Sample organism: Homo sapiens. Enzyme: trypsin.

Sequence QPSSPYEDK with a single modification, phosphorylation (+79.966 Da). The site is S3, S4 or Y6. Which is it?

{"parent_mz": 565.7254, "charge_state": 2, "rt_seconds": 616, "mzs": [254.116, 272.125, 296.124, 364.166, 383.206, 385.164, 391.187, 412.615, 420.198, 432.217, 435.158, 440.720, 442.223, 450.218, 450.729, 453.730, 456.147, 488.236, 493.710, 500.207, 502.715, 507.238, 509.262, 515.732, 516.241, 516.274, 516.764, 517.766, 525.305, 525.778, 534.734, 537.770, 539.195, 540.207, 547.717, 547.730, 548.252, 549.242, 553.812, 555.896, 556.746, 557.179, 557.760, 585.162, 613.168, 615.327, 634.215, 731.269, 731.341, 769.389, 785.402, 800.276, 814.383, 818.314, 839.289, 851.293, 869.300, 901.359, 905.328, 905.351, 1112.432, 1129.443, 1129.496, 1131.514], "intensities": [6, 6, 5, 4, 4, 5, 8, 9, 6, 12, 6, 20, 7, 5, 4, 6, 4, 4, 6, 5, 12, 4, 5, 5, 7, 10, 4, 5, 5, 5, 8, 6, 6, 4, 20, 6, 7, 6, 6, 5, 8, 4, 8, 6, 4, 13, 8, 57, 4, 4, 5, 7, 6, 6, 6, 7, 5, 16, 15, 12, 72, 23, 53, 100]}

The site turns out to be Y6: QPSSPY(+79.97)EDK. It is Y6, and not S4, that fits y4 at 634.215 and y5 at 731.269. Y6 fits y4 at 634.215, y5 at 731.269 and y6 at 818.314; the alternative, S3, fails to.

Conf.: firm
Assignments:
391.187,y3 +EDK
634.215,y4 +Y(+79.97)
731.269,y5 +P
818.314,y6 +S
905.328,y7 +S
869.300,b7
800.276,y6-H2O
296.124,b3-NH3
851.293,b7-H2O